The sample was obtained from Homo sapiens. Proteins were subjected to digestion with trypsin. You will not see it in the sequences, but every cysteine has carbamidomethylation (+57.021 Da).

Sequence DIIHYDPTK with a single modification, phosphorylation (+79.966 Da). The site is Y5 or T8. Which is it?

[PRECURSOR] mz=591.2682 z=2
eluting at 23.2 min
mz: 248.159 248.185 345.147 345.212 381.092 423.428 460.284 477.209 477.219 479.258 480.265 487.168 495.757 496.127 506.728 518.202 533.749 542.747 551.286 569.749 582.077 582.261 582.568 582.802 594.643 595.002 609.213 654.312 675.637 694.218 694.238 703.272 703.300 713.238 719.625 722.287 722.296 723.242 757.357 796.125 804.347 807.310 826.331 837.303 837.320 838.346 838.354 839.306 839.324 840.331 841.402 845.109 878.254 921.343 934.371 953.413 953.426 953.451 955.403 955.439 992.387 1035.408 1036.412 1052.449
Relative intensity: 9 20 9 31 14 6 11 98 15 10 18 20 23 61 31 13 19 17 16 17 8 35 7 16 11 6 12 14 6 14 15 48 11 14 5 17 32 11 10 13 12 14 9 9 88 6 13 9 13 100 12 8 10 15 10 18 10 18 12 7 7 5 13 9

The modified site is Y5, giving DIIHY[Phospho]DPTK. Supporting ion data: y3 at 345.212, b5 at 722.287 and b6 at 837.320. Fit: Y5, not T8.

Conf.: 99%
Assigned peaks:
248.159  y2
345.212  y3
703.272  y5
840.331  y6
953.413  y7
477.209  y7²⁺
533.749  y8²⁺
479.258  b4
722.287  b5
837.320  b6
934.371  b7
1035.408  b8
518.202  b8²⁺
582.261  p-H2O²⁺
381.092  int. HY[Phospho]